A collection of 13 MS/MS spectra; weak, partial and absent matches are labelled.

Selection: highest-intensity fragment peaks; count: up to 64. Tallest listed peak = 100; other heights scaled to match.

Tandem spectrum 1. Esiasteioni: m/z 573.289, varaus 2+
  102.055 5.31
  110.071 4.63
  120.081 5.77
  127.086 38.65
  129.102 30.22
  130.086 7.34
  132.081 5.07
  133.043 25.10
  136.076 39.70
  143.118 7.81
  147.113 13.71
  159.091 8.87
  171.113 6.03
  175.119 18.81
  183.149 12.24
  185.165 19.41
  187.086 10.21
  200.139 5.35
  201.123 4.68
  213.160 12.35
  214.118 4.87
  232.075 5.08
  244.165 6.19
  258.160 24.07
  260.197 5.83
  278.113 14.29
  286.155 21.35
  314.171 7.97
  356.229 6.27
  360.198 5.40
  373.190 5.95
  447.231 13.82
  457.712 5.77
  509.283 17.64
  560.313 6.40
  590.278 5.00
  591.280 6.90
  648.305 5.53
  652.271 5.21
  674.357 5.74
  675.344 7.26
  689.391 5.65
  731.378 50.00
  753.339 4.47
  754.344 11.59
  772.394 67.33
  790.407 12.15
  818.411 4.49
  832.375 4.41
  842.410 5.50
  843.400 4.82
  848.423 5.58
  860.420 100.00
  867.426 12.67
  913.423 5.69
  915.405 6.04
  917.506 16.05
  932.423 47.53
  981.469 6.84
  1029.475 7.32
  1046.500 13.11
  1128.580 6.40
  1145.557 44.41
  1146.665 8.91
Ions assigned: 175.119 -> y1 | 360.198 -> y3 | 447.231 -> y4 | 560.313 -> y5 | 674.357 -> y6 | 731.378 -> y7 | 860.420 -> y8 | 1046.500 -> y9 | 286.155 -> b2 | 843.400 -> b8 | 842.410 -> y8-H2O | 1029.475 -> y9-NH3 | 258.160 -> a2 | 102.055 -> immonium E | 159.091 -> immonium W
Candidate: VWEGNLSGQR (99%)
Modifications: none
Share of listed intensity explained: 32%

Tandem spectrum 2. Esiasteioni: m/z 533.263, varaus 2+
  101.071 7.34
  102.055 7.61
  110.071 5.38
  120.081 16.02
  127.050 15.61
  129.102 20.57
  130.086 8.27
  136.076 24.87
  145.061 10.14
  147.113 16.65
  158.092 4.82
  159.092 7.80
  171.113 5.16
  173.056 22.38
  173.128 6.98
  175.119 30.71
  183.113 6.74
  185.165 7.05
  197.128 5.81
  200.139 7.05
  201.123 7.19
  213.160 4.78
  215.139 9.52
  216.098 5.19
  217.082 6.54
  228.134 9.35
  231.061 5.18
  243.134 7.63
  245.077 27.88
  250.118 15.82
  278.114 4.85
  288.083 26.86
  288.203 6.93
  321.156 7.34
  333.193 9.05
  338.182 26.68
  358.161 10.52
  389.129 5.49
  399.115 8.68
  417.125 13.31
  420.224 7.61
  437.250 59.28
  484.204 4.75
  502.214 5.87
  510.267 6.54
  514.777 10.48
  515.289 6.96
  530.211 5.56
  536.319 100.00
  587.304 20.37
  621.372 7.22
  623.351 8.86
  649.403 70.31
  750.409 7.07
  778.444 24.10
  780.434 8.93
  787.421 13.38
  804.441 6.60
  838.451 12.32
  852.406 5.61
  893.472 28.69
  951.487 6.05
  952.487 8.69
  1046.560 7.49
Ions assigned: 175.119 -> y1 | 338.182 -> y2 | 437.250 -> y3 | 536.319 -> y4 | 649.403 -> y5 | 778.444 -> y6 | 893.472 -> y7 | 173.056 -> b2 | 288.083 -> b3 | 417.125 -> b4 | 530.211 -> b5 | 158.092 -> y1-NH3 | 321.156 -> y2-NH3 | 420.224 -> y3-NH3 | 399.115 -> b4-H2O | 145.061 -> a2 | 389.129 -> a4 | 502.214 -> a5 | 185.165 -> internal-LV-CO | 213.160 -> internal-LV | 215.139 -> internal-EL-CO | 217.082 -> internal-DE-CO | 231.061 -> internal-DD | 243.134 -> internal-EL | 245.077 -> internal-DE | 358.161 -> internal-DEL | 102.055 -> immonium E | 136.076 -> immonium Y
Candidate: GDDELVVYR (99%)
Modifications: none
Share of listed intensity explained: 63%

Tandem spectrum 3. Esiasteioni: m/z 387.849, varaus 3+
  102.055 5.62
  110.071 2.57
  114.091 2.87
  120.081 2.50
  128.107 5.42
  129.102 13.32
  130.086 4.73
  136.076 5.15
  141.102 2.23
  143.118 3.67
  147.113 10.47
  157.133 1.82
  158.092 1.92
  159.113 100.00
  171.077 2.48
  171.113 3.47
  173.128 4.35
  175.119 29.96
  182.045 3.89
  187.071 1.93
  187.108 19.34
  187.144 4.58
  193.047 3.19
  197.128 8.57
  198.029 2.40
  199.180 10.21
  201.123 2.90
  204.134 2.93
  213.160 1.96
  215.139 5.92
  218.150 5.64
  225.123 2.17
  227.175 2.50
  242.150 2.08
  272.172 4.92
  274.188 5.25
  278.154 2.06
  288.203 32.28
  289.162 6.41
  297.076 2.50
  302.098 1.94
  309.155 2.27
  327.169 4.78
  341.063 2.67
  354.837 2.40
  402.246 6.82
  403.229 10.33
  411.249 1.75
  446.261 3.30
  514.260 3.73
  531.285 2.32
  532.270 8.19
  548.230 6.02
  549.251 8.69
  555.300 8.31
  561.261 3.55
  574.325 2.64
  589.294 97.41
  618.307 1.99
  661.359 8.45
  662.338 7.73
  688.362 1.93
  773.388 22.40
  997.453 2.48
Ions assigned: 175.119 -> y1 | 274.188 -> y2 | 411.249 -> y3 | 555.300 -> y5 | 278.154 -> y5^2 | 158.092 -> y1-NH3 | 110.071 -> immonium H
Candidate: DM[Oxidation]GSSIGSHVR (90%)
Modifications: oxidation on M2
Share of listed intensity explained: 9%

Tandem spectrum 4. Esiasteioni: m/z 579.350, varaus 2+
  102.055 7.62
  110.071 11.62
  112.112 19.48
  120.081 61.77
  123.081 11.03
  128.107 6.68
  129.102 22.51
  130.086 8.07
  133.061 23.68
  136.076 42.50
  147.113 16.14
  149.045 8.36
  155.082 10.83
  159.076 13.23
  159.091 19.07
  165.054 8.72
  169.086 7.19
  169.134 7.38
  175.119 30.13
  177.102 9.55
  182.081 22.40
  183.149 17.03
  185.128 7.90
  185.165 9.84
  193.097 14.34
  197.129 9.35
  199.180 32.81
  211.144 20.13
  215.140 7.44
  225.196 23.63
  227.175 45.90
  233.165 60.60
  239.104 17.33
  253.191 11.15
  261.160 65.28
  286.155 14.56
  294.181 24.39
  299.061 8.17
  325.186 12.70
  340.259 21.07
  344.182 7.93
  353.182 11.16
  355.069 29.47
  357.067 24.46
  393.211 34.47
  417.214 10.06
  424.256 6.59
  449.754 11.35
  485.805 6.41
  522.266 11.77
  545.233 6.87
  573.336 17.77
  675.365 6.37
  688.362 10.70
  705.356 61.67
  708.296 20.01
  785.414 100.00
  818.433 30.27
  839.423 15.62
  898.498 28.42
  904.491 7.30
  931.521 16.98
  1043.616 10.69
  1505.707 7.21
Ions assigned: 147.113 -> y1 | 705.356 -> y7 | 353.182 -> y7^2 | 818.433 -> y8 | 931.521 -> y9 | 227.175 -> b2 | 340.259 -> b3 | 129.102 -> y1-H2O | 130.086 -> y1-NH3 | 199.180 -> a2 | 120.081 -> immonium F
Candidate: LLLLPADFAGK (90%)
Modifications: none
Share of listed intensity explained: 26%

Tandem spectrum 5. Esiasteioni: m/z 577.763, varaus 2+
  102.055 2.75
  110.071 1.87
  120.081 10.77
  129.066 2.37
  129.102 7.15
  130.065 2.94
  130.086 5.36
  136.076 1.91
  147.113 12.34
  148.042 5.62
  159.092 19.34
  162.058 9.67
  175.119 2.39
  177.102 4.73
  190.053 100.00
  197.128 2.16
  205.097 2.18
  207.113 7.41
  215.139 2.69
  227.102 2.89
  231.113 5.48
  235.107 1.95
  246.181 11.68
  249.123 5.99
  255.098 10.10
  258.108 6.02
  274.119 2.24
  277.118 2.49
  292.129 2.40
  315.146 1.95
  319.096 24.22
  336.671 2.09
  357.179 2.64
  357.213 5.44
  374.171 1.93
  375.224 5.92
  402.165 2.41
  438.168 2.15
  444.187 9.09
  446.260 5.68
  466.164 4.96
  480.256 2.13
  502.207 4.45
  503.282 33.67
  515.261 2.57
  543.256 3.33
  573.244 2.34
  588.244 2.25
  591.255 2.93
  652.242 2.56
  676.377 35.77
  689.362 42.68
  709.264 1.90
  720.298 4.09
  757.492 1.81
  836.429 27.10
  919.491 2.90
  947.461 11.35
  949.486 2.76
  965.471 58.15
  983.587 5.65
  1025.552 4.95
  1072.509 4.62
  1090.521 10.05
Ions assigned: 147.113 -> y1 | 246.181 -> y2 | 375.224 -> y3 | 446.260 -> y4 | 503.282 -> y5 | 689.362 -> y6 | 836.429 -> y7 | 965.471 -> y8 | 190.053 -> b1 | 319.096 -> b2 | 466.164 -> b3 | 652.242 -> b4 | 709.264 -> b5 | 129.102 -> y1-H2O | 130.086 -> y1-NH3 | 357.213 -> y3-H2O | 336.671 -> y6-NH3^2 | 947.461 -> y8-H2O | 255.098 -> b2-CH4SO | 402.165 -> b3-CH4SO | 588.244 -> b4-CH4SO | 162.058 -> a1 | 438.168 -> a3 | 129.066 -> internal-GA | 249.123 -> internal-EF-CO | 258.108 -> internal-GAE | 277.118 -> internal-EF | 315.146 -> internal-WGA | 357.179 -> internal-GAEV | 444.187 -> internal-WGAE | 102.055 -> immonium E | 120.081 -> immonium F | 159.092 -> immonium W
Candidate: [Acetyl]-M[Oxidation]EFWGAEVK (99%)
Modifications: acetylation on the N-terminus and oxidation on M1
Share of listed intensity explained: 76%

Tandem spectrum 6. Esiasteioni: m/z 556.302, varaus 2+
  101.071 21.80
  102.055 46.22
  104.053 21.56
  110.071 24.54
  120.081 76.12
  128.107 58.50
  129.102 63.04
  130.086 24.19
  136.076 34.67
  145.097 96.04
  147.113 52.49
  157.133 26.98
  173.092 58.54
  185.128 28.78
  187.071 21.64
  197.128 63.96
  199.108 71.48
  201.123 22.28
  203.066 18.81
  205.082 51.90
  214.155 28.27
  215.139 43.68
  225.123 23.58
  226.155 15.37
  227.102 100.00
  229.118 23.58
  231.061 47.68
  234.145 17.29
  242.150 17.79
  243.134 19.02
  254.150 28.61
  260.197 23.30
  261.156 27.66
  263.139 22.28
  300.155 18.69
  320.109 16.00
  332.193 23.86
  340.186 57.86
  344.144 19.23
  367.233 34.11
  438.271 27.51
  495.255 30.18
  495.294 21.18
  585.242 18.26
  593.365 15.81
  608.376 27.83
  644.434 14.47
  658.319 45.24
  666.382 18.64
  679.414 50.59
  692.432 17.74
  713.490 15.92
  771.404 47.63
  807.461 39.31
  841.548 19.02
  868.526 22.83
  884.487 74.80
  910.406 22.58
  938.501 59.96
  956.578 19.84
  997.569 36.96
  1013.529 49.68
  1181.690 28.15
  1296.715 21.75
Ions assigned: 205.082 -> y2 | 320.109 -> y3 | 242.150 -> b2 | 495.294 -> b5 | 608.376 -> b6 | 679.414 -> b7 | 187.071 -> y2-H2O | 225.123 -> b2-NH3 | 101.071 -> a1 | 214.155 -> a2
Candidate: QLPGVLALDDA (80%); or LQPGVLALDDA (5%)
The order of two neighbouring residues is in doubt.

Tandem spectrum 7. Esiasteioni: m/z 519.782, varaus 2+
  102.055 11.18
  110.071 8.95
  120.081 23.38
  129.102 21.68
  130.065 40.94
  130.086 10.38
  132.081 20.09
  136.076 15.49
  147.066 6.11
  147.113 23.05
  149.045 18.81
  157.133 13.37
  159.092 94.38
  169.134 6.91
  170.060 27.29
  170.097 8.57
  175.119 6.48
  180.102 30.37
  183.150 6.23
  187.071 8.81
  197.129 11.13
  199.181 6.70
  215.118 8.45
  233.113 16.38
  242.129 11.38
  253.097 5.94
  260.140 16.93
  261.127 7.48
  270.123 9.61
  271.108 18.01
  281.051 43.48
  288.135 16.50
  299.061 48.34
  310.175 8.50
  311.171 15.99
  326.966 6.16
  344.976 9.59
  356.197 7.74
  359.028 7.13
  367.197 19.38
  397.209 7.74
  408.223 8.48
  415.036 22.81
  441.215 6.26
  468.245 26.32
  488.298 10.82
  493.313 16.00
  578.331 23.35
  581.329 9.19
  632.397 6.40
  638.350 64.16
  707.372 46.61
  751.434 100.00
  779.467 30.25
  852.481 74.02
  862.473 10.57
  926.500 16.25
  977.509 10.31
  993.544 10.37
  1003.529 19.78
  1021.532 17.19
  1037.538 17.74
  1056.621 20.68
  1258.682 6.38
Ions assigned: 147.113 -> y1 | 310.175 -> y2 | 367.197 -> y3 | 468.245 -> y4 | 581.329 -> y5 | 638.350 -> y6 | 751.434 -> y7 | 852.481 -> y8 | 288.135 -> b2 | 129.102 -> y1-H2O | 130.086 -> y1-NH3 | 270.123 -> b2-H2O | 260.140 -> a2 | 136.076 -> immonium Y | 159.092 -> immonium W
Candidate: WTLGLTGYK (90%)
Modifications: none
Share of listed intensity explained: 40%

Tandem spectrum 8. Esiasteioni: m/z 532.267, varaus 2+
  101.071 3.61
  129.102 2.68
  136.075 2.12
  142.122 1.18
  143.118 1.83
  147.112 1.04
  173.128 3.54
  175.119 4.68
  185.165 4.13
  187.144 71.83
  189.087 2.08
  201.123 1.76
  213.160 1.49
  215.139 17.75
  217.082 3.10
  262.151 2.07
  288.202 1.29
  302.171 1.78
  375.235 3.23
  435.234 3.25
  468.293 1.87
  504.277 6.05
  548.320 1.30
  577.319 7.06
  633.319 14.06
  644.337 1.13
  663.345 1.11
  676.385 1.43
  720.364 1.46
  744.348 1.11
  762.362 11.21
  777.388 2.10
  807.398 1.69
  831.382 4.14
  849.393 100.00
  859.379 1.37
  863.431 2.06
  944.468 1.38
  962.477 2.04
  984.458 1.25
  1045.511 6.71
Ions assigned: 175.119 -> y1 | 262.151 -> y2 | 375.235 -> y3 | 504.277 -> y4 | 633.319 -> y5 | 762.362 -> y6 | 849.393 -> y7 | 962.477 -> y8 | 215.139 -> b2 | 302.171 -> b3 | 744.348 -> y6-H2O | 831.382 -> y7-H2O | 944.468 -> y8-H2O | 187.144 -> a2 | 173.128 -> internal-LS-CO | 189.087 -> internal-SE-CO | 201.123 -> internal-LS | 217.082 -> internal-SE
Candidate: TLSEEELSR (99%)
Modifications: none
Share of listed intensity explained: 83%

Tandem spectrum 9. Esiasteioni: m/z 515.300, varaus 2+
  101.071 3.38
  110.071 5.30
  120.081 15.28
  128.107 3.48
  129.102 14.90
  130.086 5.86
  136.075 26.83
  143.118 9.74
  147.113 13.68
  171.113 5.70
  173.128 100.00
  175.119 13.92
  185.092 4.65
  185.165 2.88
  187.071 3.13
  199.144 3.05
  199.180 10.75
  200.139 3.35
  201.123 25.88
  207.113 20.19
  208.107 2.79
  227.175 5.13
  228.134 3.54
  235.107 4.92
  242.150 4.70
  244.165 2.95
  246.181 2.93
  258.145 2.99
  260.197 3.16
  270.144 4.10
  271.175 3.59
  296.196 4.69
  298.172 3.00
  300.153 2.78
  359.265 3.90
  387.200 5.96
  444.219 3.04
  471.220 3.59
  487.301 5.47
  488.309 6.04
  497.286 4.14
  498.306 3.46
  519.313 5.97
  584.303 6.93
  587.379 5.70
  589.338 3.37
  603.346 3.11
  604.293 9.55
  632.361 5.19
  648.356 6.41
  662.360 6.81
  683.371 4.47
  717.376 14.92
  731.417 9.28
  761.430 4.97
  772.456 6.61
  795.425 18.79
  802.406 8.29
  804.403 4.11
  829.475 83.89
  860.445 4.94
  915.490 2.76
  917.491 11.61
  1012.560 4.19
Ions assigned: 147.113 -> y1 | 246.181 -> y2 | 359.265 -> y3 | 488.309 -> y4 | 587.379 -> y5 | 772.456 -> y7 | 829.475 -> y8 | 201.123 -> b2 | 258.145 -> b3 | 129.102 -> y1-H2O | 130.086 -> y1-NH3 | 173.128 -> a2 | 143.118 -> internal-LG-CO | 171.113 -> internal-LG | 200.139 -> internal-QV-CO | 228.134 -> internal-QV | 101.071 -> immonium Q
Candidate: SLGGQVELVK (99%)
Modifications: none
Share of listed intensity explained: 49%

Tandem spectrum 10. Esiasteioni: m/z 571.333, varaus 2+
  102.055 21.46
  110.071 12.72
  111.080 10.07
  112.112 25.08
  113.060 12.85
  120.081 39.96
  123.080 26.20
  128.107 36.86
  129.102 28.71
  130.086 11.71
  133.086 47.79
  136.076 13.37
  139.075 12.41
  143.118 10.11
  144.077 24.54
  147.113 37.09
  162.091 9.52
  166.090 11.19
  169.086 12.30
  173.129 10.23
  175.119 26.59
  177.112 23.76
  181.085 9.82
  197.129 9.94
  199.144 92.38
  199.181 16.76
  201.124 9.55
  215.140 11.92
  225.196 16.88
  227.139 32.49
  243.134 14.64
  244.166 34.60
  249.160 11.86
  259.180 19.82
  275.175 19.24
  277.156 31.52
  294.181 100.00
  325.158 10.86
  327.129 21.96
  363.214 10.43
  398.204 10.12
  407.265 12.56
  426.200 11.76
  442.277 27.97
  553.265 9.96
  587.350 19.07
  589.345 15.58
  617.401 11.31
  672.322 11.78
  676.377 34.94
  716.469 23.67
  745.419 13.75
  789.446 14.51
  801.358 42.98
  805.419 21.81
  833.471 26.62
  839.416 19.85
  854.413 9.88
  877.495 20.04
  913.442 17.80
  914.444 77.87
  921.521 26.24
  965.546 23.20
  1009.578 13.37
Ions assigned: 147.113 -> y1 | 244.166 -> y2 | 617.401 -> y5 | 716.469 -> y6 | 327.129 -> b4 | 426.200 -> b5 | 129.102 -> y1-H2O | 130.086 -> y1-NH3 | 227.139 -> y2-NH3 | 398.204 -> a5 | 120.081 -> immonium F
Candidate: [Gln->pyro-Glu]-QGSAVVFLLPK (99%)
Modifications: cyclisation to pyroglutamate on the N-terminus
Share of listed intensity explained: 18%

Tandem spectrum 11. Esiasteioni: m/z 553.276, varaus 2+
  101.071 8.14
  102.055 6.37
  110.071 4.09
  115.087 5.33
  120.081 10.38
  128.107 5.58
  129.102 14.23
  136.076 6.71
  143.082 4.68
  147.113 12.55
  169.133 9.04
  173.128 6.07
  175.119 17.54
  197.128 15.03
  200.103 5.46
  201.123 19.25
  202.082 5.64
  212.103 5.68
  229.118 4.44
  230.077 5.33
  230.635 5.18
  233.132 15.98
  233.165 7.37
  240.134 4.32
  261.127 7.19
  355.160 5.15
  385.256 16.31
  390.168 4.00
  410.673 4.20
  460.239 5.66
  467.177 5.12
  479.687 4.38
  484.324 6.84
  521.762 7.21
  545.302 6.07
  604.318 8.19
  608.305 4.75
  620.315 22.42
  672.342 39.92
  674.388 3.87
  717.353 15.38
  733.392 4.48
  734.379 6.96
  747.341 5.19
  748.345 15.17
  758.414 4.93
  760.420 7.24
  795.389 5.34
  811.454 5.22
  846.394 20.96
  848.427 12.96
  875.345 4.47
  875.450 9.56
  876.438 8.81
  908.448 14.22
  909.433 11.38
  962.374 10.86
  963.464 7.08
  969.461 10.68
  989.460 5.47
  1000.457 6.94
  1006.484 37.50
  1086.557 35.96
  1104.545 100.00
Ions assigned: 175.119 -> y1 | 604.318 -> y5 | 876.438 -> y8 | 963.464 -> y9 | 143.082 -> b2 | 212.103 -> b3-H2O | 115.087 -> a2 | 101.071 -> immonium Q
Candidate: AASGSQSVWGR (90%)
Modifications: none
Share of listed intensity explained: 9%

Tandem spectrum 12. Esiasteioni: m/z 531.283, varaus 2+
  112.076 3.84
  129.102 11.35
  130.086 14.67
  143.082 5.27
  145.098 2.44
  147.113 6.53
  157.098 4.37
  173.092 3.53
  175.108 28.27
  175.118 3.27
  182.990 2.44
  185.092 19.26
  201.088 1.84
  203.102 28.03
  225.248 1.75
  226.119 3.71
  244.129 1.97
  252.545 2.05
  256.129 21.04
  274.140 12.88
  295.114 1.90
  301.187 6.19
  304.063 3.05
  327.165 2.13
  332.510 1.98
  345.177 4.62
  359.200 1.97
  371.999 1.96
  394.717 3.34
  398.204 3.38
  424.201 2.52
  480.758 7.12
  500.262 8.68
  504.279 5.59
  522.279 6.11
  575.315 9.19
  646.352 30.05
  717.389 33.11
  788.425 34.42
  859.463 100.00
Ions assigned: 147.113 -> y1 | 504.279 -> y4 | 575.315 -> y5 | 646.352 -> y6 | 717.389 -> y7 | 359.200 -> y7^2 | 788.425 -> y8 | 394.717 -> y8^2 | 859.463 -> y9 | 480.758 -> y10^2 | 203.102 -> b2 | 274.140 -> b3 | 345.177 -> b4 | 129.102 -> y1-H2O | 130.086 -> y1-NH3 | 244.129 -> y2-H2O | 185.092 -> b2-H2O | 256.129 -> b3-H2O | 327.165 -> b4-H2O | 398.204 -> b5-H2O | 175.108 -> a2 | 522.279 -> precursor-H2O^2 | 143.082 -> internal-AA | 145.098 -> internal-TA-CO | 173.092 -> internal-TA
Candidate: TTAAAAANKDK (99%)
Modifications: none
Share of listed intensity explained: 89%

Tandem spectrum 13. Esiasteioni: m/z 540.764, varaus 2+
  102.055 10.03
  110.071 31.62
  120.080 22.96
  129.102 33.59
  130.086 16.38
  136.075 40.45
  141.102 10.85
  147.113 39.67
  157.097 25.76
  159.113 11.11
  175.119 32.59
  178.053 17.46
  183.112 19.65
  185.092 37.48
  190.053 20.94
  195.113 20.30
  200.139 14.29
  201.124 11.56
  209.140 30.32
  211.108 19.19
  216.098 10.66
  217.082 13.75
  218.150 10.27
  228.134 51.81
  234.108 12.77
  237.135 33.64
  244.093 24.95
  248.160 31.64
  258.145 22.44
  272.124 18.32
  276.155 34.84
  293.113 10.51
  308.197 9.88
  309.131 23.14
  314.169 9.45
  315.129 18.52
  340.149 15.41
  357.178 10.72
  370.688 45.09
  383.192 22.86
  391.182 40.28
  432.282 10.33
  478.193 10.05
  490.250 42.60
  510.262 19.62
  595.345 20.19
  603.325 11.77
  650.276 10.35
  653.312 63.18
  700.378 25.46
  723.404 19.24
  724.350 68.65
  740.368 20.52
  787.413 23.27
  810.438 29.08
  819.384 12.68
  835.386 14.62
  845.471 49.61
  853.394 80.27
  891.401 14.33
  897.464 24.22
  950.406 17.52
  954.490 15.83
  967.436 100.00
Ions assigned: 147.113 -> y1 | 276.155 -> y2 | 391.182 -> y3 | 490.250 -> y4 | 653.312 -> y5 | 724.350 -> y6 | 853.394 -> y7 | 967.436 -> y8 | 228.134 -> b2 | 357.178 -> b3 | 129.102 -> y1-H2O | 130.086 -> y1-NH3 | 258.145 -> y2-H2O | 835.386 -> y7-H2O | 950.406 -> y8-NH3 | 211.108 -> b2-NH3 | 340.149 -> b3-NH3 | 200.139 -> a2 | 216.098 -> internal-NE-CO | 244.093 -> internal-NE | 315.129 -> internal-NEA | 478.193 -> internal-NEAY | 102.055 -> immonium E | 136.075 -> immonium Y
Candidate: INEAYVDEK (99%)
Modifications: none
Share of listed intensity explained: 49%

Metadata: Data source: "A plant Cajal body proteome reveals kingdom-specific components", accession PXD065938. The sample was taken from Nicotiana benthamiana. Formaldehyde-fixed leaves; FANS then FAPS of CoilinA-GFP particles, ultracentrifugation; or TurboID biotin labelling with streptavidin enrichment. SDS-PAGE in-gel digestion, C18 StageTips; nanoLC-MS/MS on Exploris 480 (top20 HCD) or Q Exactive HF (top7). Proteins were cut into peptides with trypsin. The peak lists were processed by MaxQuant, which moves fragments of known charge to their 1+ m/z.